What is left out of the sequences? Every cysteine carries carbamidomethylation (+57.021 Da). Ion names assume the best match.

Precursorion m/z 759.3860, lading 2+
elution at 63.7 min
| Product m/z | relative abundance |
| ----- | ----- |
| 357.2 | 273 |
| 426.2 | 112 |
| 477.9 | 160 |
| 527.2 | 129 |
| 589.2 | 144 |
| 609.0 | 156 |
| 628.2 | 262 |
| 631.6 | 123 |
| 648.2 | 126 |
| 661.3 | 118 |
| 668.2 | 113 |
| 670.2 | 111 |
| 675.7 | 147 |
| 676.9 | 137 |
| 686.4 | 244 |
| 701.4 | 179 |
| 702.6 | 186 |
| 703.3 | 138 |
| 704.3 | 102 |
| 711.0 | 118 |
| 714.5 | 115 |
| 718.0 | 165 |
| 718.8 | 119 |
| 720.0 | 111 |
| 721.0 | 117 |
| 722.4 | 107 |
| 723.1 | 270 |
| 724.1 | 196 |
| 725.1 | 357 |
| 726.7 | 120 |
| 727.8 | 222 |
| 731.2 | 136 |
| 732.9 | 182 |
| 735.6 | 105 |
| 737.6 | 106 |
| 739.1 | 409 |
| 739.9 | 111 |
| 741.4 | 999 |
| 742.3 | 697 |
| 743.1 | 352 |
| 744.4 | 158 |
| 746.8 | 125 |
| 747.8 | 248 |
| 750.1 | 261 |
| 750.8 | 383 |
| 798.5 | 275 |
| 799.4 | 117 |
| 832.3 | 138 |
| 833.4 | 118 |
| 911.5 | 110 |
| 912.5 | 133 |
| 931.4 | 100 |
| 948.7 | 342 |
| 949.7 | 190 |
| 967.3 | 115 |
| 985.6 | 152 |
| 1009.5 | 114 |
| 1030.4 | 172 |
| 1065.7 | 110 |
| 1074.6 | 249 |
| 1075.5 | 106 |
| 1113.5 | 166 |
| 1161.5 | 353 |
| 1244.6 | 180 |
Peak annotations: 357.2 -> y3 +PIK | 527.2 -> y5 +GL | 741.4 -> y7 +LT | 985.6 -> y9 +DE | 1113.5 -> y10 +Q | 1244.6 -> y11 +M | 648.2 -> b5 | 1161.5 -> b10 | 1030.4 -> b9-H2O
Sequence: ICMQDELTGLPIK - very high
Mods: only the fixed ones
Calculated mass: 1516.7629 Da
Error: -3.6 ppm
Explained intensity: 20%
Backbone bonds with an ion: 7 of 12
Observed mass: 1516.757 Da
Order not shown by the fragments: I1-C2, L7-T8, G9-L10, P11-K13

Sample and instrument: Proteins were digested with trypsin. Tandem mass spectra were obtained by CID. Low-resolution MS/MS; allow 0.5 m/z on fragment masses.